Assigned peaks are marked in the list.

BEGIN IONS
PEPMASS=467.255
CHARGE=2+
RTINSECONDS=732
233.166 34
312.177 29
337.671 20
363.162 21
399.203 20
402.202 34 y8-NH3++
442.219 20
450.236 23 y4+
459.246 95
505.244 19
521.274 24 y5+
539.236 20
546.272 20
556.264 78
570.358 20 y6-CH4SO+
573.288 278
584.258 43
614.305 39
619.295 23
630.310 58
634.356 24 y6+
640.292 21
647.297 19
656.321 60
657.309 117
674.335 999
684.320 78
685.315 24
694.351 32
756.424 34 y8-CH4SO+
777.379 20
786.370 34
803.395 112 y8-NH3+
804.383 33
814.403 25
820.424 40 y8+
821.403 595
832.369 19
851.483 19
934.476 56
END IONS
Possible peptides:
1. LGELAVGM[Oxidation]K (prob. 90%)
PTMs: oxidation on M8
Molecular formula: C40H72N10O13S
Calculated monoisotopic mass: 932.5001 Da
Intensity explained: 10%
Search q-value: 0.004
Protein: Zinc finger and BTB domain containing 16 (Zbtb16, Q3UQ17)
Protein positions: 388-396
Protein's organism: Mus musculus
Measured neutral mass: 932.495 Da
Order not shown by the fragments: G2-E3, V6-K9

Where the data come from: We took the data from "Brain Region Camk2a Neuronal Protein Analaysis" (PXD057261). The sample was sourced from Mus musculus. Experimental condition: extract: BONCAT-labelled protein enrichment (DBCO beads). The peptides come from proteins digested with trypsin. Instrument for these spectra: timsTOF Pro.